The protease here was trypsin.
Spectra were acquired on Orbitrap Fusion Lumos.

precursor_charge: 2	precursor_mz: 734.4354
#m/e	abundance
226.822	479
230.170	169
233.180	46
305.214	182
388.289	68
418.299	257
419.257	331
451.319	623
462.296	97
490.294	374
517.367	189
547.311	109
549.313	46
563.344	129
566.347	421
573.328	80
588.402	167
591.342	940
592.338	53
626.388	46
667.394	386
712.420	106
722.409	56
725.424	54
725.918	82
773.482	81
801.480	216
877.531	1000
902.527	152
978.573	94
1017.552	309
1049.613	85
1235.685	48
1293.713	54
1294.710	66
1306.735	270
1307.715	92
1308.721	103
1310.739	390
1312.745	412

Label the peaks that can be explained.
y(1): 451.319
y(2): 566.347
y(3): 667.394
y(5): 877.531
y(6): 978.573
y(7): 1049.613
b(1): 419.257
b(2): 490.294
b(3): 591.342
b(5): 801.480
b(6): 902.527
b(7): 1017.552
b(3)-H2O: 573.328
a(2): 462.296
a(3): 563.344
a(5): 773.482
parent-H2O^2: 725.424
parent-NH3^2: 725.918
whole tag: 305.214

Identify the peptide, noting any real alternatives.
(tmtpro)-NATPITN(deam)K(tmtpro)
ID confidence: 99%

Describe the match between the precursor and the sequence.
With a calculated m/z of 734.4368, the error comes to -1.9 ppm.

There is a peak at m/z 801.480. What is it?
Ion b(5) is the peak at m/z 801.480: the first 5 residues (NATPI), charge 1+.

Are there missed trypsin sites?
The peptide contains none.

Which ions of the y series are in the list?
y1, y2, y3, y5, y6 and y7.